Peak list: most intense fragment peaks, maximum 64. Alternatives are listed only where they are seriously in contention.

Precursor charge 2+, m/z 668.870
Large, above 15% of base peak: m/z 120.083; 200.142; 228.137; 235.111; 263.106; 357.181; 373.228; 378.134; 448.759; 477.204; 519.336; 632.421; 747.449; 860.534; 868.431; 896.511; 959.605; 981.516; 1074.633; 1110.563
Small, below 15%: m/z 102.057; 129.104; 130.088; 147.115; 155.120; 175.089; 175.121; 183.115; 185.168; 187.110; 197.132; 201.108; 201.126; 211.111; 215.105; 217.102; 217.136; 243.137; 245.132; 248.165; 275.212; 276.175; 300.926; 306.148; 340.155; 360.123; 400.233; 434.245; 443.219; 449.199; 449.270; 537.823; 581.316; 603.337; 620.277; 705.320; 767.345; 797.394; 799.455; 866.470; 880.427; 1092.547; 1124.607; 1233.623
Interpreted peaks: b3 at 378.134, a2 at 235.111, y4 at 519.336, y7 at 860.534, b2 at 263.106, y6 at 747.449, internal-PFK at 373.228, y5 at 632.421, y9 at 1074.633, immonium F at 120.083, b4 at 477.204, y8 at 959.605, y1-H2O at 129.104, internal-DV-CO at 187.110, y1 at 147.115, y2 at 275.212, internal-PF at 245.132, internal-DV at 215.105, internal-DVID at 443.219, b3-H2O at 360.123, y9²⁺ at 537.823, y1-NH3 at 130.088, internal-PF-CO at 217.136, b6 at 705.320, internal-FK at 276.175
Candidate peptides: {"DFDVIDIPFKK": "near certain, 99%"}
Formula: C64H97N13O18
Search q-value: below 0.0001
Likely co-fragmented peptide: NLEIAESFWTK/2 at m/z 669.35, with b2 at 228.137, y2 at 248.165, b3 at 357.181, y3 at 434.245, y4 at 581.316, y6 at 797.394, y7 at 868.431, y8 at 981.516, y9 at 1110.563

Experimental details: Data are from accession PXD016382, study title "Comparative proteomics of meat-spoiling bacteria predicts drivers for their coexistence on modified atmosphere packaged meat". Conditions of this sample: material: bacterial cells; medium: meat simulation medium; time: exponential growth phase. Digestion protease: trypsin. The instrument in this experiment was Q Exactive HF-X; ions were fragmented by HCD.